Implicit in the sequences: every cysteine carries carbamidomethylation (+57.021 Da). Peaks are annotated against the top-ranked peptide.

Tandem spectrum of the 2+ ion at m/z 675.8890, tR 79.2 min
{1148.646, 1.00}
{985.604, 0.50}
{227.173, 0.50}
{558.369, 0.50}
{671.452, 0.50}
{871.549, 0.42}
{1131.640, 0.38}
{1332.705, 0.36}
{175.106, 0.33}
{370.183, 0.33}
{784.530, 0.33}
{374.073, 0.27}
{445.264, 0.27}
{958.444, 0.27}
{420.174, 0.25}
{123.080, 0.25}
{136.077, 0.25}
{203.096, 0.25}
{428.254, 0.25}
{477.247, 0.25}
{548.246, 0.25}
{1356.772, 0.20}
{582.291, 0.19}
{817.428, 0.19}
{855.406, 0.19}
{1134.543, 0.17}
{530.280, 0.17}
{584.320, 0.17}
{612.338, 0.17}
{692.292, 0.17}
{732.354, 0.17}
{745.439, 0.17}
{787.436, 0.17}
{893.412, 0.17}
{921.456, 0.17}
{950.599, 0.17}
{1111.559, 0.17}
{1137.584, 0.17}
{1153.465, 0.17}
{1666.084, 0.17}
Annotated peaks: 136.077 = immonium Y; 175.106 = a2; 428.254 = y4-NH3; 558.369 = y5; 671.452 = y6; 784.530 = y7; 871.549 = y8; 985.604 = y9; 1131.640 = y10-NH3; 1148.646 = y10
Proposed peptides: {"TTYNSLILGQLK": "99%"}
Modified residues: none; Precursor error: +5.9 ppm; Backbone bonds with an ion: 6 of 11; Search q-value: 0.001; Observed mass: 1349.763 Da

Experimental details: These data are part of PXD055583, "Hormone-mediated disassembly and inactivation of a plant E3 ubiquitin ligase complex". The sample was sourced from Arabidopsis thaliana. Enzymatic digestion was performed using trypsin. Instrument for these spectra: TripleTOF 5600.